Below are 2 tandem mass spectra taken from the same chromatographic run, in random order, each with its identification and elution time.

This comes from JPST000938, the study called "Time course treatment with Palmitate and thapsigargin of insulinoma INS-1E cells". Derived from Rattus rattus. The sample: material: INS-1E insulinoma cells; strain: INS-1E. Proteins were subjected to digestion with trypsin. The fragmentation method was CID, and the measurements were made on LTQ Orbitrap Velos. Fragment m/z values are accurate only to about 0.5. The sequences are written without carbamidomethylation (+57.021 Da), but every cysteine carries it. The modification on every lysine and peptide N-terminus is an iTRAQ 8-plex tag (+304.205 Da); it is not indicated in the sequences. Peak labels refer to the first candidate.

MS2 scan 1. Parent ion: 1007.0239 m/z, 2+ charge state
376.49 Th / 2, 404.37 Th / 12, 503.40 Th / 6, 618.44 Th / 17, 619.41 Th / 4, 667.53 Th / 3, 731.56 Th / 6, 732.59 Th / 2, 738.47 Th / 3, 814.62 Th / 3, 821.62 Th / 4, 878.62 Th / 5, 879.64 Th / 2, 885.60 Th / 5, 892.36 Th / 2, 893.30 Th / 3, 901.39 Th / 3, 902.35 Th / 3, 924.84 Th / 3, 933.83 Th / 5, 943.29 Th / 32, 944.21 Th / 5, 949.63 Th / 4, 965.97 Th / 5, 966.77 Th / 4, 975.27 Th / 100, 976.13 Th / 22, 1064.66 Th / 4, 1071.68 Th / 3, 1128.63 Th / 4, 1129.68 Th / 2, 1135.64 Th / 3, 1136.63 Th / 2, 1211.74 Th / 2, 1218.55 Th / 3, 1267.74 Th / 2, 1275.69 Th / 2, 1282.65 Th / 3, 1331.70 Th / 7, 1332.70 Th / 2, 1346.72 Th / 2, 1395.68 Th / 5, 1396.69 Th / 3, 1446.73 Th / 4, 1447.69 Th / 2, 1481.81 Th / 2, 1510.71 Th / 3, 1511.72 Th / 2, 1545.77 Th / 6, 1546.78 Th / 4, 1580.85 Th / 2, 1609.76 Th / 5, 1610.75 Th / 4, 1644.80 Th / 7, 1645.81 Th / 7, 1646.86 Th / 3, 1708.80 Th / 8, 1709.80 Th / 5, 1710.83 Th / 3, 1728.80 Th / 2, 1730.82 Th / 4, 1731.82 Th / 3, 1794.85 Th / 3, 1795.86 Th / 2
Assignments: b(3) = 618.44; b(1) = 404.37; b(2) = 503.40; b(4) = 731.56; y(9) = 1395.68; b(5) = 878.62; y(11) = 1609.76; y(6) = 1064.66; b(6) = 949.63; b(3) isotope = 619.41; y(11) isotope = 1610.75; y(4) = 738.47; y(9) isotope = 1396.69; y(7) = 1135.64; y(8) = 1282.65; y(5) = 901.39; y(3) = 667.53; y(10) = 1510.71; b(4) isotope = 732.59; b(9) = 1346.72; y(7) isotope = 1136.63; b(8) = 1275.69; b(5) isotope = 879.64; a(1) = 376.49; y(10) isotope = 1511.72
Best hit: VVDLM[+15.9949]AYM[+31.9898]ASKE
Confidence in the match: 0.90
Not ruled out: none in contention
RT (min): 45.2

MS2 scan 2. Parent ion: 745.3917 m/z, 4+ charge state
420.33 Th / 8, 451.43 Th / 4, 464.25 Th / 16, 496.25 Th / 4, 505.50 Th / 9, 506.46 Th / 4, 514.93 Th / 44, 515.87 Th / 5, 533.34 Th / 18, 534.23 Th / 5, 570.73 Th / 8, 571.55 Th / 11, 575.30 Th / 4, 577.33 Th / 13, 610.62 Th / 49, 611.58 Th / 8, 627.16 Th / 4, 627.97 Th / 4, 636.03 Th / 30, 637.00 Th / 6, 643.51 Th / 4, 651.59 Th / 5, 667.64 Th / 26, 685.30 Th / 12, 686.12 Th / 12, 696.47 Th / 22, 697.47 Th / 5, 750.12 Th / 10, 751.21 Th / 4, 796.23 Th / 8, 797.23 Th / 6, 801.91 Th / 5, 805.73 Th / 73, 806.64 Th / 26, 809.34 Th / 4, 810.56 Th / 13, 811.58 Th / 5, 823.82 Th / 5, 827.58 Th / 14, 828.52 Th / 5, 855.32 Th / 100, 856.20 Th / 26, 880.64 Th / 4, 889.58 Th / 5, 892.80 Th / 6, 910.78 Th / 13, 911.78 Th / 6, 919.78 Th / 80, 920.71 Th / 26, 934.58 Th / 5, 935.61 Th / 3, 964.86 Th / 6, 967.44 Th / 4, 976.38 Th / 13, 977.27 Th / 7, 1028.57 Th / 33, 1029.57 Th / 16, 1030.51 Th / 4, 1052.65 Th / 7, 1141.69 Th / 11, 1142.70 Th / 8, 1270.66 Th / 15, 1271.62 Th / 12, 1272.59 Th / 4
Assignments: y(11)^2+ = 855.32; y(12)^2+ = 919.78; y(10)^2+ = 805.73; y(7)^2+ = 610.62; b(5)^2+ = 514.93; b(5) = 1028.57; b(7)^2+ = 636.03; y(8)^2+ = 667.64; b(3) = 696.47; b(2) = 533.34; b(5) isotope = 1029.57; y(3) = 464.25; b(7) = 1270.66; y(4) = 577.33; y(12)-H2O^2+ = 910.78; b(4) = 810.56; y(13)^2+ = 976.38; b(7) isotope = 1271.62; b(6)^2+ = 571.55; b(6) = 1141.69; b(9)^2+ = 750.12; y(5)^2+ or a(2) = 505.50; b(6) isotope = 1142.70; y(11)^3+ = 570.73; b(1) = 420.33; b(4) isotope = 811.58; b(3) isotope = 697.47; b(2) isotope = 534.23; b(11)^2+ = 880.64
Best hit: DLYNW[+31.9898]LEVEFNPLKLCER
Confidence in the match: 0.90
Not ruled out: none in contention
RT (min): 63.6